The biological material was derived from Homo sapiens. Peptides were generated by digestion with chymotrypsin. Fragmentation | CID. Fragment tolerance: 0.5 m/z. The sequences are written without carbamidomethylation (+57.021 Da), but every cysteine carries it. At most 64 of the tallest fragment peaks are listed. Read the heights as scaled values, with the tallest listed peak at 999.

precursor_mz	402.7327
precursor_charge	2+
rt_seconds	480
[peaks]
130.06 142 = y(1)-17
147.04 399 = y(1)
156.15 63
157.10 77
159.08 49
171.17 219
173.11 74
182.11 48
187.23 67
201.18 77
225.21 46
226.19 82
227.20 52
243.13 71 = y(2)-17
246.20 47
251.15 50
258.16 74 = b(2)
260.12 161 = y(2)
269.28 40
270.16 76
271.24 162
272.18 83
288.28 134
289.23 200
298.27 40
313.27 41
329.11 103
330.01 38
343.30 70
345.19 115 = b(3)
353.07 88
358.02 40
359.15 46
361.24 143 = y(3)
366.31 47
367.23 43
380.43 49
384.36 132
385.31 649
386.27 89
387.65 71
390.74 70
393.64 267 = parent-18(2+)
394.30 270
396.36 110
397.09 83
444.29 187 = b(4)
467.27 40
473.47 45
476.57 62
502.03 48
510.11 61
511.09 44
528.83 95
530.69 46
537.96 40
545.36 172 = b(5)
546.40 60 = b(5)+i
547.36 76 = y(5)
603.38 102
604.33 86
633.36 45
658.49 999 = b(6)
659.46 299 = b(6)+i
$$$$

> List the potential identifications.
TRSVTLQ (0.98)

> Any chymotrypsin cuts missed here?
1, C-terminal to L6.